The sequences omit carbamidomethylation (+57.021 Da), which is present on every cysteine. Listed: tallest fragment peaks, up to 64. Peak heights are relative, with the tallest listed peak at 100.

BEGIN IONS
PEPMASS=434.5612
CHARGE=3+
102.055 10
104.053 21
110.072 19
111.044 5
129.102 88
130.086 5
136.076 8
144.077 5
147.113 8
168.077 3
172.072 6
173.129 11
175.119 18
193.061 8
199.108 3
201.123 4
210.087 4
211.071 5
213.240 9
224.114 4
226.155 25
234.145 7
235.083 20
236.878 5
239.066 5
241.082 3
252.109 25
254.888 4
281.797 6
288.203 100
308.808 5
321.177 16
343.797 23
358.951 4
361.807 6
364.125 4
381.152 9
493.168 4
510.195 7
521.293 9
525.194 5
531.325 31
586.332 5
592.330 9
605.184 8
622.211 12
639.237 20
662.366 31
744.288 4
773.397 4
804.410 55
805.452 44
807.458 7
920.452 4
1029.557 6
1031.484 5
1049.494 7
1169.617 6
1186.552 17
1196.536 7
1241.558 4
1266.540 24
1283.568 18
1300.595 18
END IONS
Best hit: NGTPKPDASISSK
ID confidence: 90%
Formula: C54H92N16O21; Error: -0.4 ppm; Intensity explained: 25%; Bonds covered: 8 of 12; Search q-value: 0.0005
Marked peaks:
129.102,y1-H2O
130.086,y1-NH3
144.077,a2
147.113,y1
172.072,b2
234.145,y2
321.177,y3
521.293,y5
592.330,y6
804.410,y8
1029.557,y10
1169.617,y12-H2O

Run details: Sample origin: Nicotiana benthamiana. Sample details: material: leaf; extract: streptavidin-enriched biotinylated proteins; treatment: biotin labelling; method: Q Exactive HF, top7; pooled peak list. The proteins were cleaved with trypsin. Processing: isotope clusters collapsed and converted to charge 1; other peaks left as measured.